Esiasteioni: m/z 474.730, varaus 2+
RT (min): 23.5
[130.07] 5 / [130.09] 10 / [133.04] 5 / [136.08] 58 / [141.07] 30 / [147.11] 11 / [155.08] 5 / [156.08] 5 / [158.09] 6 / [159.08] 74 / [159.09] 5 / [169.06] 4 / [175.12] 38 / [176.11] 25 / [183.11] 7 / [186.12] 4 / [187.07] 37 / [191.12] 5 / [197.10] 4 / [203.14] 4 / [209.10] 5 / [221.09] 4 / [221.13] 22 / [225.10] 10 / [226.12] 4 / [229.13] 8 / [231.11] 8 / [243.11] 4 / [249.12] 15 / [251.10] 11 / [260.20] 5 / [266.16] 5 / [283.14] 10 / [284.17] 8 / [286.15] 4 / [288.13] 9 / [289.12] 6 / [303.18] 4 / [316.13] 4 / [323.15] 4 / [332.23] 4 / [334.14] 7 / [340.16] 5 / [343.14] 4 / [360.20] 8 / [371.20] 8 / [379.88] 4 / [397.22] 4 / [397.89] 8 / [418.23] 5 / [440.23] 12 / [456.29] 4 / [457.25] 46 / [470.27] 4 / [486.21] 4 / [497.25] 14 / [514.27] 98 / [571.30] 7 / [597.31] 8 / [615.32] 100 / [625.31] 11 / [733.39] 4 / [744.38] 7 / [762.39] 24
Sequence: DAFTGPGQR
Estimated probability: 99%
Alternatives: none
Chemical formula: C40H61N13O14 | Explained intensity: 64% | Bonds covered: 7 of 8 | Order taken from the database: D1-A2
Interpreted peaks: 615.32 (y6); 514.27 (y5); 159.08 (a2); 457.25 (y4); 175.12 (y1); 187.07 (b2); 762.39 (y7); 221.13 (internal FT-28); 249.12 (internal FT); 497.25 (y5-17); 440.23 (y4-17); 283.14 (internal PGQ); 229.13 (y4^2); 597.31 (y6-18); 360.20 (y3); 231.11 (internal FT-18); 334.14 (b3); 744.38 (y7-18); 158.09 (y1-17); 155.08 (internal GP); 340.16 (internal GPGQ); 169.06 (b2-18); 303.18 (y2); 316.13 (b3-18); 286.15 (y2-17)

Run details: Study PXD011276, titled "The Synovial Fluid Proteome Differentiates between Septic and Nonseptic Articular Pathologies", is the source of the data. Taxon: Equus caballus. Conditions of this sample: material: synovial fluid; health: healthy; collection: post mortem, abattoir; extract: ProteoMiner low-abundance protein enrichment, on-bead tryptic digest. Digest: trypsin. Tandem mass spectra were obtained on Q Exactive.